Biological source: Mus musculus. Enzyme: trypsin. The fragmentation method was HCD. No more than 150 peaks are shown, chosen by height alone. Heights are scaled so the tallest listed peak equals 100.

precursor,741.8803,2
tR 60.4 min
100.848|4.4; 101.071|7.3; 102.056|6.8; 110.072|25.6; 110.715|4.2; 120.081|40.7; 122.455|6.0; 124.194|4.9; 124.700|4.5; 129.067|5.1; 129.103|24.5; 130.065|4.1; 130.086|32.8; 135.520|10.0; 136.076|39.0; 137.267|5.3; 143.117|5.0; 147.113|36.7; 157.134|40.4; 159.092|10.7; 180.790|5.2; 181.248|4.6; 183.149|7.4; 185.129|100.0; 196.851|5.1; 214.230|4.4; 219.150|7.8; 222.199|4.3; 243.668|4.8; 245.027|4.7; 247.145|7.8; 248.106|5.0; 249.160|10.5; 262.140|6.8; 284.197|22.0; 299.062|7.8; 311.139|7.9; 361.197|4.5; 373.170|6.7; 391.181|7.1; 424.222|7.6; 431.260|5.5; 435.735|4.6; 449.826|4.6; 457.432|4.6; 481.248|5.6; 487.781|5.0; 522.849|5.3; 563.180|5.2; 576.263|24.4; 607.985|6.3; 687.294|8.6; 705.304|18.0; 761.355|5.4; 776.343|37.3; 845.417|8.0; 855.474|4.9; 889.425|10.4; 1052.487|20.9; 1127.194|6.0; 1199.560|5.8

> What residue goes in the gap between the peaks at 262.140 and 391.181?
The gap is 129.041, which matches glutamate (E), residue mass 129.043.

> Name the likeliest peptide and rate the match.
{"IAVFYIAEGQEDK": "very high"}

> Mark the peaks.
| m/z | ion |
|---|---|
| 101.071 | imm. Q |
| 102.056 | imm. E |
| 120.081 | imm. F |
| 129.103 | y1-18 |
| 130.086 | y1-17 |
| 136.076 | imm. Y |
| 147.113 | y1 |
| 157.134 | a2 |
| 185.129 | b2 |
| 219.150 | int. VF-28 |
| 247.145 | int. VF |
| 262.140 | y2 |
| 284.197 | b3 |
| 311.139 | int. FY |
| 373.170 | y3-18 |
| 391.181 | y3 |
| 424.222 | int. FYI |
| 481.248 | int. AVFY |
| 576.263 | y5 |
| 687.294 | y6-18 |
| 705.304 | y6 |
| 776.343 | y7 |
| 889.425 | y8 |
| 1052.487 | y9 |
| 1199.560 | y10 |